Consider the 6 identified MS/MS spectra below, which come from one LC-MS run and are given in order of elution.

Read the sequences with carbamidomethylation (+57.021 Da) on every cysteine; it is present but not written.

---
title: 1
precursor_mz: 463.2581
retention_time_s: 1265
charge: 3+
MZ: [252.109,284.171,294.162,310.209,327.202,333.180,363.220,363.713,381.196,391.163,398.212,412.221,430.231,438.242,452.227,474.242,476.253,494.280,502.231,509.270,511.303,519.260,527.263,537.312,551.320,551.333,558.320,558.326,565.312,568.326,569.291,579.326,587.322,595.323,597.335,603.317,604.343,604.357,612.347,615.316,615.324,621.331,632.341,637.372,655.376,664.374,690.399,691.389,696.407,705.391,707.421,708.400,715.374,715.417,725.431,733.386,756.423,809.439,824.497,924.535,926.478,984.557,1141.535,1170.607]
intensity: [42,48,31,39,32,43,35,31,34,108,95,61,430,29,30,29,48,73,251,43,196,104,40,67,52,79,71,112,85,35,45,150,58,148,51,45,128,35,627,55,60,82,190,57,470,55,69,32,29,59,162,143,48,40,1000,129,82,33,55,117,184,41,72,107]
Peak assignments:
ion	m/z
y3 +DAK	333.18
y4 +P	430.23
y5 +K	558.33
y6 +P	655.38
y7 +T	756.42
b4	519.26
b5 +I	632.34
b6 +T	733.39
b10	1170.61
b11++ +A	621.33
y4-H2O	412.22
y6-H2O	637.37
b4-NH3	502.23
b5-NH3	615.32
b6-H2O	715.37
a5	604.34
a6	705.39
int TPK	327.20
int FEN	391.16
int PKPDA	509.27
Shortlist:
- KFENITPKPDAK | secure, 99%
Probable second peptide in the scan: TVITINHK (2+, m/z 463.28): y2 284.17, y3 398.21, y4 511.30, y5 612.35, y6 725.43, y7 824.50

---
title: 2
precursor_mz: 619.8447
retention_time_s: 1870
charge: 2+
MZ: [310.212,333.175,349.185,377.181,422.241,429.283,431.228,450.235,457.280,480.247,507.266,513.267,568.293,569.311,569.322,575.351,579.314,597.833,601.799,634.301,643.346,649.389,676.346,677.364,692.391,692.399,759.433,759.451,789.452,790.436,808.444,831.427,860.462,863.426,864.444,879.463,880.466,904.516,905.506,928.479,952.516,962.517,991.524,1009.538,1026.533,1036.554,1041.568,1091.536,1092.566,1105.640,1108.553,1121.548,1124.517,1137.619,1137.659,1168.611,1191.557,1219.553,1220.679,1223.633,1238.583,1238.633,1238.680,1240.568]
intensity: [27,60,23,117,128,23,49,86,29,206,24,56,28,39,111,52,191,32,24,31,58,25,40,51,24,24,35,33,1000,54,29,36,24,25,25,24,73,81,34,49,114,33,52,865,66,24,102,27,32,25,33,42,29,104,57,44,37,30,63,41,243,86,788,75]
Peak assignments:
ion	m/z
y3 +GEK	333.18
y4 +F	480.25
y5 +V	579.31
y6 +I	692.40
y7 +P	789.45
y8 +Y	952.52
y9 +G	1009.54
y10 +K	1137.62
y10++	569.32
b4	450.24
b7 +PIV	759.43
b10 +FGE	1092.57
y9-H2O	991.52
b6-NH3	643.35
a4	422.24
precursor	1238.68
int PIV	310.21
int KGY	349.19
int GYPI	431.23
int PIVF	457.28
Shortlist:
- TKGYPIVFGEK | secure, 99%

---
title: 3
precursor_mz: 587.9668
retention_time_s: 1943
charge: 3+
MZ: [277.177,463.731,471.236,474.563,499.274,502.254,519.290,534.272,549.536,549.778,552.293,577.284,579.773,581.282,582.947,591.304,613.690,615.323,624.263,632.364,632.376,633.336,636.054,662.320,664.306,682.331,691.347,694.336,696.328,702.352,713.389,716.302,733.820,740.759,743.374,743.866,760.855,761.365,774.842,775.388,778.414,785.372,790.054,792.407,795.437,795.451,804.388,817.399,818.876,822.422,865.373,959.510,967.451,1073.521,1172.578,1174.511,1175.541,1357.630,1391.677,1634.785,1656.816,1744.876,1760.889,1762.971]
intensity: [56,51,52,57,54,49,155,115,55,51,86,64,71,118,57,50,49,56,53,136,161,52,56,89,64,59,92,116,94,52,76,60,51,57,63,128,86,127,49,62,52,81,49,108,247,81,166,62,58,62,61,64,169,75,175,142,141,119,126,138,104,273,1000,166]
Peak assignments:
ion	m/z
y4	519.29
y5 +I	632.38
y6 +Y	795.44
y8 +DY	1073.52
y11 +GNF	1391.68
y11++	696.33
y12++ +E	760.86
y13++ +L	817.40
b7	804.39
b8 +Y	967.45
b12++	743.87
y6-NH3	778.41
y7-NH3++	471.24
b13-H2O++	785.37
Shortlist:
- KLEGNFDYYIKDTR | secure, 99%

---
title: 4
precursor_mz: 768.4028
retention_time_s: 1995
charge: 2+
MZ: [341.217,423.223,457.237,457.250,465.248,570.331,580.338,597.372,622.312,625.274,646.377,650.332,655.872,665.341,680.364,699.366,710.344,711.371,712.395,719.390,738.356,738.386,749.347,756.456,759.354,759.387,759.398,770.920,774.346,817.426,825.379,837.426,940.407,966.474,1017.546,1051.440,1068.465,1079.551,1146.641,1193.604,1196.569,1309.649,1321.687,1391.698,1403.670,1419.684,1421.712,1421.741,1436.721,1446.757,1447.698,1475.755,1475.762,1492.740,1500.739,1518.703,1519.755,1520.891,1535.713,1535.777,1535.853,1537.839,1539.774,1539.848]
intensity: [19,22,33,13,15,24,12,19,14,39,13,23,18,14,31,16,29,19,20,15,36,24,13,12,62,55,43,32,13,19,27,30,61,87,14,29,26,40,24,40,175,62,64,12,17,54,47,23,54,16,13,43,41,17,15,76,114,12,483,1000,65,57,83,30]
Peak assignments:
ion	m/z
y4	465.25
y5 +C	625.27
y6 +I	738.36
y7 +V	837.43
y8 +E	966.47
y9 +I	1079.55
y10 +N	1193.60
y11 +K	1321.69
y12 +D	1436.72
b4	457.24
b5 +I	570.33
b6 +E	699.37
y12-NH3	1419.68
y12-NH3++	710.34
precursor-H2O++	759.40
precursor	1535.78
Shortlist:
- VDKNIEVICNGFK | secure, 99%

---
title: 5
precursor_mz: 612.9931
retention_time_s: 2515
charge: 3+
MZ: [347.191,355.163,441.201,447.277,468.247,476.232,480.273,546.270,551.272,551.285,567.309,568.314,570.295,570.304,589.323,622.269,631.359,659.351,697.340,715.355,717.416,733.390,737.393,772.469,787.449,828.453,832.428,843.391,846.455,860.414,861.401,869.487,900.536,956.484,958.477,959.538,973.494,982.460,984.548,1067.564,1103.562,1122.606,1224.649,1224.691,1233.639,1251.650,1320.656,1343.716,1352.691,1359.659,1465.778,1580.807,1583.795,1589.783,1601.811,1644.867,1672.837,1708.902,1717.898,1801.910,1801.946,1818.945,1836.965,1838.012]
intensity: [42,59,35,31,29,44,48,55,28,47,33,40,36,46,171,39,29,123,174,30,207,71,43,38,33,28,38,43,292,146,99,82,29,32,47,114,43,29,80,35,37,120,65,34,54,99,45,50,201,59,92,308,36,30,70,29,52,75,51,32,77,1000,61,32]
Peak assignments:
ion	m/z
y3 +EAK	347.19
y4 +E	476.23
y5 +L	589.32
y6 +K	717.42
y7 +E	846.46
y8 +L	959.54
y8++	480.27
y9 +Y	1122.61
y10 +E	1251.65
y11 +T	1352.69
y12 +L	1465.78
y12++	733.39
y13 +D	1580.81
y14 +K	1708.90
y14+++	570.30
b6	715.36
y7-H2O	828.45
y10-H2O	1233.64
b3-NH3	355.16
b4-NH3	468.25
b5-H2O	568.31
b6-H2O	697.34
b7-H2O	860.41
b7-NH3	861.40
b8-H2O	973.49
b11-H2O	1343.72
b13-H2O	1601.81
b14-H2O	1672.84
precursor	1836.97
Shortlist:
- QKDLTEYLEKLEEAK | secure, 99%

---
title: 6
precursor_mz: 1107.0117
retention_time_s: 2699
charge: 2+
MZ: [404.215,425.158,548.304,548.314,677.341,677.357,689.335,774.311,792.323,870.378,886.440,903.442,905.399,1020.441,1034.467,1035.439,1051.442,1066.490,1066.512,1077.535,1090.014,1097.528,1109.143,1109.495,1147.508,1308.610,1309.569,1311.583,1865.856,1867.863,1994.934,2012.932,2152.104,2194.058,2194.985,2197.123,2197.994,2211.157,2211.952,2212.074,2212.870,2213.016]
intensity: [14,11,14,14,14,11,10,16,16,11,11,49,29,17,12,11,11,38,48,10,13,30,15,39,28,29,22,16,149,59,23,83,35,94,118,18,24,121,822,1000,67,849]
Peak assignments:
ion	m/z
y5	548.30
y6 +E	677.34
y8 +PE	903.44
y9 +Y	1066.51
y11 +NQ	1308.61
y17	2012.93
b7	792.32
b8 +L	905.40
b10 +NQ	1147.51
y17-H2O	1994.93
b7-H2O	774.31
precursor	2213.02
Shortlist:
- AEFPESMLNQYPEESINSK | probable, 90%

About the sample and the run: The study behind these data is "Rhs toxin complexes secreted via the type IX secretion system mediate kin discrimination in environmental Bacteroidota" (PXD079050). The sample was taken from Chryseobacterium nematophagum. Sample details: material: culture supernatant (secreted proteins); time: overnight culture; extract: TCA precipitation. Proteins were cut into peptides with trypsin. Tandem mass spectra were obtained on timsTOF HT.